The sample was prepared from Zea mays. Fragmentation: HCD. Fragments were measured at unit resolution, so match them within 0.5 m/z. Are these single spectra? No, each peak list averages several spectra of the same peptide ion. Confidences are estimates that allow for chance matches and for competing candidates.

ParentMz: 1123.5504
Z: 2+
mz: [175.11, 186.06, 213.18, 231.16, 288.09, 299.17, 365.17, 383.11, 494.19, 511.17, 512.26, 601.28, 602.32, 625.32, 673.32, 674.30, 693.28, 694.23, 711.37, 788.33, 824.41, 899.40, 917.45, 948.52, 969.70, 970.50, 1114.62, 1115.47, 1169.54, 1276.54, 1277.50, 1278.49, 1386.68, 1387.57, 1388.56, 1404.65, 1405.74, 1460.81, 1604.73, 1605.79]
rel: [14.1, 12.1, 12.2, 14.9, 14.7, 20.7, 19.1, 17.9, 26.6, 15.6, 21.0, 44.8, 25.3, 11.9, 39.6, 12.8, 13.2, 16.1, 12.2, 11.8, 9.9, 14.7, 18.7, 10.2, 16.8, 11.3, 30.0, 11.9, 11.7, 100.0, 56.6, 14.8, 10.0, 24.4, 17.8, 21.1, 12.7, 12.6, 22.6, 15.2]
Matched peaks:
y1	175.11
y2	288.09
y6	602.32
y7	673.32
y8	788.33
y9	917.45
y12	1276.54
y13	1404.65
y15	1604.73
b2	186.06
b3	299.17
b9	970.50
y9-H2O	899.40
y13-H2O	1386.68
y13-NH3	1387.57
b4-NH3	383.11
b5-H2O	511.17
b5-NH3	512.26
b6-NH3	625.32
b7-H2O	711.37
b8-H2O	824.41
precursor-H2O++	1114.62
y7 isotope	674.30
y12 isotope	1277.50
y13-NH3 isotope	1388.56
y13 isotope	1405.74
y15 isotope	1605.79
What it could be: {"QGITELSIQPFDEDAGAGELR": "99%"}
Chemical formula: C96H152N26O36
Intensity explained: 73%
Bond coverage: 11 of 20